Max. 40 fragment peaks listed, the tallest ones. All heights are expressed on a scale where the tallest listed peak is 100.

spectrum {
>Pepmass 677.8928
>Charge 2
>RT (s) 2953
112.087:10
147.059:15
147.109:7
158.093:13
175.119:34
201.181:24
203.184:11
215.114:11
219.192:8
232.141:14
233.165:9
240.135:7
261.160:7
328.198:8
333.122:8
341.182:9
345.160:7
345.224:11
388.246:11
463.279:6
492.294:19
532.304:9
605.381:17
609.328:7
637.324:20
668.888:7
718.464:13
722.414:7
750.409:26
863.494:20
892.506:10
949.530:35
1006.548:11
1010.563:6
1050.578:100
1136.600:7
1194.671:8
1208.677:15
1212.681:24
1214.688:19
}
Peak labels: 175.119 (y1 +R); 232.141 (y2 +G); 345.224 (y3 +L); 492.294 (y4 +F); 605.381 (y5 +L); 718.464 (y6 +L); 892.506 (y7 +C(+71.04)); 949.530 (y8 +G); 463.279 (b2 +(+304.21)-TG); 637.324 (b3 +C(+71.04)); 750.409 (b4 +L); 863.494 (b5 +L); 1010.563 (b6 +F); 158.093 (y1-NH3); 215.114 (y2-NH3); 328.198 (y3-NH3); 609.328 (a3); 722.414 (a4); 668.888 (precursor-H2O 2+); 233.165 (internal LF-CO); 261.160 (internal LF); 345.160 (internal GC(+71.04)L); 112.087 (imm R-NH3)
Sequences that fit:
* (+304.21)-TGC(+71.04)LLFLGR | fairly high
Molecular formula: C54[13C]7H103N16[15N]O15S | Precursor error: -2.6 ppm | Explained intensity: 52% | Protein: Serpin family D member 1 (SERPIND1, A0A452ES52) | Location: 527-535 | Neutral mass: 1353.771 Da | Residues the ladder does not order: none

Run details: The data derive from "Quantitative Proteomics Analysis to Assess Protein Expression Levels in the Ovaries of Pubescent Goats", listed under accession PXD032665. Source organism: Capra hircus. Recorded for this sample: strain: Anhui white goat; material: ovary; itraq mix: prepubertal and pubertal ovaries. Proteolysis was carried out with trypsin. The measurements were made on Q Exactive HF.